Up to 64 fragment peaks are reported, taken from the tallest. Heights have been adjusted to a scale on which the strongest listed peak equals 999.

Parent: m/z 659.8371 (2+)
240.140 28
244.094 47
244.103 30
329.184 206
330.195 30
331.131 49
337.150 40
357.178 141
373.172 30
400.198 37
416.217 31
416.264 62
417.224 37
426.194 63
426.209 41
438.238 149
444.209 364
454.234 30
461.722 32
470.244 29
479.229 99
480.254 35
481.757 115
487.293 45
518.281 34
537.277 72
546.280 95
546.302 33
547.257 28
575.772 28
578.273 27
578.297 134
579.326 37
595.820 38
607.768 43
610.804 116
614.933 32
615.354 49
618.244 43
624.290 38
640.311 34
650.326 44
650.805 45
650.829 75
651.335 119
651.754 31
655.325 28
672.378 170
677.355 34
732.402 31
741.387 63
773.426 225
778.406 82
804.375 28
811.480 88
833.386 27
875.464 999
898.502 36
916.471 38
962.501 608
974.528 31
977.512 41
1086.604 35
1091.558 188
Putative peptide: AGDISPTVVAGGM[Oxidation]K
Posterior probability: 99%
Mods: oxidation on M13
Chemical formula: C55H95N15O20S
Precursor mass error: -0.2 ppm
Cleavages seen: 6 of 13
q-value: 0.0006
Observed mass: 1317.660 Da
Specificity: one end was not made by the enzyme
Order not fixed by the main ion series: A1-D3, T7-V8, A10-K14
Peak annotations: 479.229 is y5; 578.297 is y6; 778.406 is y8; 875.464 is y9; 438.238 is y9^2; 962.501 is y10; 481.757 is y10^2; 244.094 is b3; 357.178 is b4; 444.209 is b5; 741.387 is b8; 898.502 is y10-CH4SO; 426.194 is b5-H2O; 329.184 is a4; 416.217 is a5; 650.829 is precursor-H2O^2; 651.335 is precursor-NH3^2; 373.172 is internal GDIS

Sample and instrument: The protein sample was treated with trypsin for digestion. For these measurements the instrument was timsTOF Pro.